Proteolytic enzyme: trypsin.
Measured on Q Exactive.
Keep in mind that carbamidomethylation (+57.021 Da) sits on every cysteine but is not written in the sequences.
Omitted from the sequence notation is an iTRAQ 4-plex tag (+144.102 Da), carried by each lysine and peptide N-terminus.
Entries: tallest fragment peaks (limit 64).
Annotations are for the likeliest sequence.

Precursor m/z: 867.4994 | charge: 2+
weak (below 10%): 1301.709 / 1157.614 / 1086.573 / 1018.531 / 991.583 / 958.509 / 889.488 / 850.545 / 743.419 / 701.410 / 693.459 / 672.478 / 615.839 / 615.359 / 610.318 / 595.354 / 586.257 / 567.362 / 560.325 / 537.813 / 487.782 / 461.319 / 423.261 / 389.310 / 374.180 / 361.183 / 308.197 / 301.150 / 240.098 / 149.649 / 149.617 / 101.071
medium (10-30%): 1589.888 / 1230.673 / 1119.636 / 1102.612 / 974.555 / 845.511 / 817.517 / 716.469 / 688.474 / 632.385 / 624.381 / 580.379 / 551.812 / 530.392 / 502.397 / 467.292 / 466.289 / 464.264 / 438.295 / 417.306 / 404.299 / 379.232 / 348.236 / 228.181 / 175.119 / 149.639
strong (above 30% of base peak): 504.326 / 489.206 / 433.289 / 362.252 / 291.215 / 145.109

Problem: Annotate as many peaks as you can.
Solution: {"291.215": "y(1) +K", "362.252": "y(2) +A", "433.289": "y(3) +A", "504.326": "y(4) +A", "632.385": "y(5) +Q", "889.488": "y(7) +EQ", "1018.531": "y(8) +E", "417.306": "b(1) +K", "530.392": "b(2) +L", "716.469": "b(3) +W", "845.511": "b(4) +E", "974.555": "b(5) +E", "487.782": "b(5)++", "1102.612": "b(6) +Q", "551.812": "b(6)++", "1230.673": "b(7) +Q", "615.839": "b(7)++", "1301.709": "b(8) +A", "615.359": "y(5)-NH3", "743.419": "y(6)-NH3", "389.310": "a(1)", "502.397": "a(2)", "688.474": "a(3)", "817.517": "a(4)", "101.071": "immonium Q", "145.109": "whole tag"}

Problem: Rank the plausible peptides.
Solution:
  KLWEEQQAAAK: 0.99

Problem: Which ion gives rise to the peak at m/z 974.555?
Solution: The annotation at m/z 974.555 is b(5), which stands for the first 5 residues (KLWEE), charge 1+.

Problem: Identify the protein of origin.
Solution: Glucosidase 2 subunit beta (Prkcsh, O08795), residues 196 to 206.

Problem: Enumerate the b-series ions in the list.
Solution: b1, b2, b3, b4, b5, b6, b7 and b8.